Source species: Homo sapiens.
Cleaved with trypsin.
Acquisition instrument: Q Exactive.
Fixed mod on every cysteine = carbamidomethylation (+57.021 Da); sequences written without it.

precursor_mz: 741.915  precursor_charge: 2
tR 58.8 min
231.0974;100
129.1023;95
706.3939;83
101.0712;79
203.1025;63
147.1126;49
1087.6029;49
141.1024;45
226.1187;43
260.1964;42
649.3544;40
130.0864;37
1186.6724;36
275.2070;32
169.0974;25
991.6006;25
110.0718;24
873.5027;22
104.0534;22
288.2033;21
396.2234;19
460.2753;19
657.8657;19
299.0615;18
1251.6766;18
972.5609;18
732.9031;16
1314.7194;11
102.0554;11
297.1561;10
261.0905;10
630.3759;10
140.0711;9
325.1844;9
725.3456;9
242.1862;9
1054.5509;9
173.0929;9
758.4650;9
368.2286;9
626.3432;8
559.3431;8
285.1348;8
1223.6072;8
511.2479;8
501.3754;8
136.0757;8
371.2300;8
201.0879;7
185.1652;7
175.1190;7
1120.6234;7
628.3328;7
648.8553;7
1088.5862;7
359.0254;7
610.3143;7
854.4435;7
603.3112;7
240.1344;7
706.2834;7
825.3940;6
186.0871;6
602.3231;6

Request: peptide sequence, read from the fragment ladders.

The precursor ion (m/z 741.915, charge 2+) has a neutral mass of 1481.815 Da.

y series, reading in from the C-terminus, initial value water plus a proton (19.018):
y1 147.1126: +128.0948 = K
y2 260.1964: +113.0838 = L/I
y4 460.2753: +200.0789 = a gap that may be A + E (this step gives no order)
y5 559.3431: +99.0678 = V
y6 630.3759: +71.0328 = A
y7 758.4650: +128.0891 = K
y8 873.5027: +115.0377 = D
y9 972.5609: +99.0582 = V
y10 1087.6029: +115.0420 = D
y11 1186.6724: +99.0695 = V
y12 1314.7194: +128.0470 = Q
Subtract the last y ion from the whole peptide (MH+): 168.10 = a gap that may be A + P (this step gives no order)

b series, N-terminal end first, starting from the mass of a proton (1.007):
b2 169.0974: +168.0901 = a gap that may be A + P (this step gives no order)
b3 297.1561: +128.0587 = Q
b4 396.2234: +99.0673 = V
b5 511.2479: +115.0245 = D
b6 610.3143: +99.0664 = V
b7 725.3456: +115.0313 = D
b? 1223.6072: +498.2616 = residues left unassigned
From the last b ion to the whole peptide (MH+, less water): 241.20 = residues left unassigned

Result: [168.0901]QVDVDKAV[200.0789]LK, incomplete where a mass is shown. L is written for L/I.

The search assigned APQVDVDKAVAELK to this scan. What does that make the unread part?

168.0901 Da is AP, whose residues add up to 168.090.
200.0789 Da is AE, whose residues add up to 200.080.
Calculated mass 1481.809 Da; observed 1481.815 Da.

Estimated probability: 0.99
Fragment ions: {"y1": 147.1126, "y2": 260.1964, "y4": 460.2753, "y5": 559.3431, "y6": 630.3759, "y7": 758.4650, "y8": 873.5027, "y9": 972.5609, "y10": 1087.6029, "y11": 1186.6724, "y12": 1314.7194, "y12 2+": 657.8657, "y13 2+": 706.3939, "b2": 169.0974, "b3": 297.1561, "b4": 396.2234, "b5": 511.2479, "b6": 610.3143, "b7": 725.3456, "b12": 1223.6072, "y1-H2O": 129.1023, "y1-NH3": 130.0864, "y2-H2O": 242.1862, "y3-H2O": 371.2300, "y12-H2O 2+": 648.8553, "y12-NH3 2+": 649.3544, "b12-H2O 2+": 603.3112, "a2": 141.1024, "a4": 368.2286, "p-H2O 2+": 732.9031, "internal AE-CO": 173.0929, "internal AE": 201.0879, "internal PQ": 226.1187, "internal PQV": 325.1844, "immonium Q": 101.0712, "immonium E": 102.0554}